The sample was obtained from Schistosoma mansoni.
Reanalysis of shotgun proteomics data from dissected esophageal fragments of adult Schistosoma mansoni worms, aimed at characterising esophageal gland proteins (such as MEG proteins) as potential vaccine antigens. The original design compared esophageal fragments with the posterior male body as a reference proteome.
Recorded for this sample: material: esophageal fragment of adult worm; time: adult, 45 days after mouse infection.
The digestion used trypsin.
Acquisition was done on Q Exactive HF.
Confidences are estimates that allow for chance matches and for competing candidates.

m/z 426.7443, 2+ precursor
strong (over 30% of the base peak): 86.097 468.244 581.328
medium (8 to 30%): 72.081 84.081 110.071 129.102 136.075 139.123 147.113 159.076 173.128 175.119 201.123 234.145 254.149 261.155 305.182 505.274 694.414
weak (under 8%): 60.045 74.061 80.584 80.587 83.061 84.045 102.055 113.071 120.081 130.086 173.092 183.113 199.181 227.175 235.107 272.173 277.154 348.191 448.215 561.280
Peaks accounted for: 147.11: y1; 234.15: y2; 305.18: y3; 468.24: y4; 581.33: y5; 694.41: y6; 159.08: b2; 129.10: y1-H2O; 130.09: y1-NH3; 254.15: b3-H2O; 173.13: SL-CO internal; 183.11: SL-H2O internal; 199.18: LL-CO internal; 201.12: SL internal; 227.18: LL internal; 235.11: YA internal; 277.15: LY internal; 348.19: LYA internal; 60.05: immonium S; 84.08: immonium K-NH3; 86.10: immonium L/I; 136.08: immonium Y
Best match: ASLLYASK 99%
Modified residues: none; Elemental formula: C39H65N9O12; Calculated mass: 851.4753 Da; Precursor mass error: -1.4 ppm; From protein: Cytochrome b-c1 complex subunit 7 (O01374); Location: 77-84; Protein's organism: Schistosoma mansoni; Precursor neutral mass: 851.474 Da; Order not shown by the fragments: A1-S2